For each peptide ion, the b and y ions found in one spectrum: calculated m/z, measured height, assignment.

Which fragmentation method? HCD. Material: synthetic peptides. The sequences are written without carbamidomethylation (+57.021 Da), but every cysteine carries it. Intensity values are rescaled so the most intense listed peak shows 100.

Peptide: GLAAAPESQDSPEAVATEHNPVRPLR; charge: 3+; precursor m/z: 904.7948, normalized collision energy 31
1) m/z: 171.113 | rel: 7 | label: b2
2) m/z: 175.119 | rel: 5 | label: y1
3) m/z: 242.150 | rel: 21 | label: b3
4) m/z: 313.187 | rel: 22 | label: b4
5) m/z: 384.224 | rel: 10 | label: b5
6) m/z: 494.794 | rel: 1 | label: y8^2
7) m/z: 610.320 | rel: 1 | label: b7
8) m/z: 843.458 | rel: 9 | label: y15^2
9) m/z: 886.974 | rel: 29 | label: y16^2
10) m/z: 944.487 | rel: 8 | label: y17^2
11) m/z: 988.580 | rel: 2 | label: y8
12) m/z: 1008.516 | rel: 5 | label: y18^2
13) m/z: 1052.032 | rel: 18 | label: y19^2
14) m/z: 1116.554 | rel: 8 | label: y20^2
15) m/z: 1165.080 | rel: 100 | label: y21^2
16) m/z: 1200.599 | rel: 12 | label: y22^2
17) m/z: 1236.117 | rel: 6 | label: y23^2

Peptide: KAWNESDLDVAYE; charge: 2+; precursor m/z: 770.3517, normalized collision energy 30
1) m/z: 148.060 | rel: 24 | label: y1
2) m/z: 200.139 | rel: 2 | label: b2
3) m/z: 311.124 | rel: 100 | label: y2
4) m/z: 382.161 | rel: 8 | label: y3
5) m/z: 386.219 | rel: 5 | label: b3
6) m/z: 472.727 | rel: 2 | label: b8^2
7) m/z: 500.262 | rel: 2 | label: b4
8) m/z: 530.241 | rel: 22 | label: b9^2
9) m/z: 579.775 | rel: 9 | label: b10^2
10) m/z: 615.293 | rel: 3 | label: b11^2
11) m/z: 629.304 | rel: 6 | label: b5
12) m/z: 716.336 | rel: 2 | label: b6
13) m/z: 831.363 | rel: 10 | label: b7
14) m/z: 944.447 | rel: 6 | label: b8
15) m/z: 1059.474 | rel: 52 | label: b9
16) m/z: 1158.543 | rel: 18 | label: b10
17) m/z: 1229.580 | rel: 40 | label: b11

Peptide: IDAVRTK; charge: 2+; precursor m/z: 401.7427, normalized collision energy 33
1) m/z: 147.113 | rel: 7 | label: y1
2) m/z: 229.118 | rel: 13 | label: b2
3) m/z: 248.160 | rel: 6 | label: y2
4) m/z: 287.687 | rel: 5 | label: y5^2
5) m/z: 300.155 | rel: 2 | label: b3
6) m/z: 345.201 | rel: 3 | label: y6^2
7) m/z: 404.262 | rel: 6 | label: y3
8) m/z: 503.330 | rel: 10 | label: y4
9) m/z: 574.367 | rel: 58 | label: y5
10) m/z: 689.394 | rel: 100 | label: y6

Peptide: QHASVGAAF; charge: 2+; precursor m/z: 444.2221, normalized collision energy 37
1) m/z: 166.086 | rel: 100 | label: y1
2) m/z: 237.123 | rel: 19 | label: y2
3) m/z: 266.125 | rel: 12 | label: b2
4) m/z: 337.162 | rel: 13 | label: b3
5) m/z: 424.194 | rel: 2 | label: b4
6) m/z: 523.262 | rel: 4 | label: b5
7) m/z: 580.284 | rel: 16 | label: b6
8) m/z: 651.321 | rel: 15 | label: b7

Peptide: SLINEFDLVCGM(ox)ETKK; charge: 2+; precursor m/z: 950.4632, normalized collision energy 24
1) m/z: 201.123 | rel: 50 | label: b2
2) m/z: 557.293 | rel: 50 | label: b5
3) m/z: 709.355 | rel: 50 | label: y6
4) m/z: 793.863 | rel: 100 | label: y13^2
5) m/z: 819.388 | rel: 50 | label: b7
6) m/z: 850.405 | rel: 100 | label: y14^2
7) m/z: 869.386 | rel: 100 | label: y7
8) m/z: 968.454 | rel: 75 | label: y8
9) m/z: 1081.538 | rel: 75 | label: y9
10) m/z: 1196.565 | rel: 75 | label: y10
11) m/z: 1343.633 | rel: 75 | label: y11
12) m/z: 1472.676 | rel: 25 | label: y12
13) m/z: 1586.719 | rel: 50 | label: y13

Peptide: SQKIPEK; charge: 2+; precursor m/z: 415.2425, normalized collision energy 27
1) m/z: 147.113 | rel: 27 | label: y1
2) m/z: 216.098 | rel: 45 | label: b2
3) m/z: 276.155 | rel: 6 | label: y2
4) m/z: 307.697 | rel: 3 | label: y5^2
5) m/z: 344.193 | rel: 13 | label: b3
6) m/z: 371.727 | rel: 6 | label: y6^2
7) m/z: 373.208 | rel: 100 | label: y3
8) m/z: 457.277 | rel: 39 | label: b4
9) m/z: 486.292 | rel: 35 | label: y4
10) m/z: 554.330 | rel: 2 | label: b5
11) m/z: 614.387 | rel: 62 | label: y5
12) m/z: 683.372 | rel: 8 | label: b6
13) m/z: 742.446 | rel: 2 | label: y6

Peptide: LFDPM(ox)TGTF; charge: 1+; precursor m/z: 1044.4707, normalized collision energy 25
1) m/z: 376.187 | rel: 2 | label: b3
2) m/z: 473.239 | rel: 2 | label: b4
3) m/z: 572.238 | rel: 3 | label: y5
4) m/z: 620.275 | rel: 12 | label: b5
5) m/z: 669.291 | rel: 100 | label: y6
6) m/z: 721.323 | rel: 15 | label: b6
7) m/z: 778.344 | rel: 14 | label: b7
8) m/z: 784.318 | rel: 21 | label: y7
9) m/z: 879.392 | rel: 23 | label: b8